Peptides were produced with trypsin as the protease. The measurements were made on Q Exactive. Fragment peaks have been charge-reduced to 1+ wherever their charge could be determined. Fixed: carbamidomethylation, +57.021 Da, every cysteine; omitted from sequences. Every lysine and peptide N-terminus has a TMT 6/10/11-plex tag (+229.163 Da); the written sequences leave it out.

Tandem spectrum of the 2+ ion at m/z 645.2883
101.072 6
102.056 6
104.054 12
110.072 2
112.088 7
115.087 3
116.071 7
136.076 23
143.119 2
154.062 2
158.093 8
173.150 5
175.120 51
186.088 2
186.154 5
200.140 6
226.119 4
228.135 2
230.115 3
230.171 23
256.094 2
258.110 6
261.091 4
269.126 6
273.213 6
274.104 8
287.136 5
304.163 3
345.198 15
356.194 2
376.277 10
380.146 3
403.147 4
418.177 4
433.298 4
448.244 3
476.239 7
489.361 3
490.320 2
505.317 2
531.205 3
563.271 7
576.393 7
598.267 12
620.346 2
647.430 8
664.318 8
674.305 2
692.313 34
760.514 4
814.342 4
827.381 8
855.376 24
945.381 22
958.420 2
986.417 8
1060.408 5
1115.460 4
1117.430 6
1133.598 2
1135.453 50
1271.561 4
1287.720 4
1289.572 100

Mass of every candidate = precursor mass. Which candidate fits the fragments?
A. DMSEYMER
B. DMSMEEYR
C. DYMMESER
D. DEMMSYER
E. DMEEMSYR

Option A: DMSEYMER. Number of matched b and y ions: 12 for A, 7 for B, 6 for C, 6 for D and 6 for E.

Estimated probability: 0.99
Assignments: Imm-E at 102.056; Imm-M at 104.054; Imm-R-NH3 at 112.088; Imm-Y at 136.076; y1-NH3 at 158.093; y1 at 175.120; whole tag at 230.171; internal ME at 261.091; y2-NH3 at 287.136; y2 at 304.163; b1 at 345.198; internal SEY at 380.146; y3-NH3 at 418.177; a2 at 448.244; b2 at 476.239; b3 at 563.271; y4 at 598.267; a4 at 664.318; b4-H2O at 674.305; b4 at 692.313; y6 at 814.342; a5 at 827.381; b5 at 855.376; y7 at 945.381; a6 at 958.420; b6 at 986.417; b7 at 1115.460; parent at 1289.572